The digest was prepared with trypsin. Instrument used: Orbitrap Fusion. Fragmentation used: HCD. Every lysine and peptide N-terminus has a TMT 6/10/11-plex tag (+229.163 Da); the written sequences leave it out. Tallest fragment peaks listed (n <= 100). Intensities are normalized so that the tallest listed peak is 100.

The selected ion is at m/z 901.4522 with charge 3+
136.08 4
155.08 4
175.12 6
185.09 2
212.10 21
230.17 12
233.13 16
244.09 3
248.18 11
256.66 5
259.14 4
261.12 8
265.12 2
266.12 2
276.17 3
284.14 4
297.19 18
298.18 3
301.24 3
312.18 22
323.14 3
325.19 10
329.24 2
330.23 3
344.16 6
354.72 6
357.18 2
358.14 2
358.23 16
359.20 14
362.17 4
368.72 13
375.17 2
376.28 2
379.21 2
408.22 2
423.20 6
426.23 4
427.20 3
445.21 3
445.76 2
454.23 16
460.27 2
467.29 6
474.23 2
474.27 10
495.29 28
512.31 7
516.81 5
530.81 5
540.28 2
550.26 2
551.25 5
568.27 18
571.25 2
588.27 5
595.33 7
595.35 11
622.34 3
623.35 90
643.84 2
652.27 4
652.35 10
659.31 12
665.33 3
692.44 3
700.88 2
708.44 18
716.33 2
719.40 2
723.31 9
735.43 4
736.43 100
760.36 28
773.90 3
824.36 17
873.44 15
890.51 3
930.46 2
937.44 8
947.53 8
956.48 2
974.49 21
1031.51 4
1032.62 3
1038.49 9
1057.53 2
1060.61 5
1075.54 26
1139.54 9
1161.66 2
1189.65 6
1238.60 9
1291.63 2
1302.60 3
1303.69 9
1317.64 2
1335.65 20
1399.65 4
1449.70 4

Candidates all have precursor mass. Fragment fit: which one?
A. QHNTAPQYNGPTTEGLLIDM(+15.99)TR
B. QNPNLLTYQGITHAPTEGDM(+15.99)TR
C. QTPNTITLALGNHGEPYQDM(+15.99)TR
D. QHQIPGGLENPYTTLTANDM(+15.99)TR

Option D. Matched fragment ions of the b and y series: 6 for A, 5 for B, 5 for C and 29 for D.

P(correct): 99%
Fragment matches:
  136.08 immonium Y
  155.08 internal-PG
  175.12 y1
  212.10 y3(2+)
  230.17 intact tag
  233.13 internal-PY-CO
  244.09 internal-EN
  259.14 y2-NH3
  261.12 internal-PY
  265.12 internal-YT
  266.12 internal-HQ
  276.17 y2
  312.18 b3(2+)
  325.19 internal-IPGG
  330.23 a1
  344.16 internal-PYT-H2O
  357.18 internal-LEN
  358.23 b1
  359.20 y3-CH4SO
  362.17 internal-PYT
  368.72 b4(2+)
  375.17 internal-NPY
  379.21 internal-HQI
  423.20 y3
  445.76 b6(2+)
  454.23 internal-LENP
  467.29 a2
  474.23 y4-CH4SO
  474.27 b7(2+)
  495.29 b2
  530.81 b8(2+)
  568.27 internal-PGGLEN
  588.27 y5-CH4SO
  595.33 b9(2+)
  595.35 a3
  623.35 b3
  643.84 b10-NH3(2+)
  652.27 y5
  652.35 b10(2+)
  659.31 y6-CH4SO
  700.88 b11(2+)
  708.44 a4
  719.40 b4-NH3
  723.31 y6
  736.43 b4
  760.36 y7-CH4SO
  773.90 b12-NH3(2+)
  824.36 y7
  873.44 y8-CH4SO
  890.51 b6
  937.44 y8
  947.53 b7
  974.49 y9-CH4SO
  1032.62 a8
  1038.49 y9
  1060.61 b8
  1075.54 y10-CH4SO
  1139.54 y10
  1161.66 a9
  1189.65 b9
  1238.60 y11-CH4SO
  1302.60 y11
  1303.69 b10
  1335.65 y12-CH4SO
  1399.65 y12
  1449.70 y13-CH4SO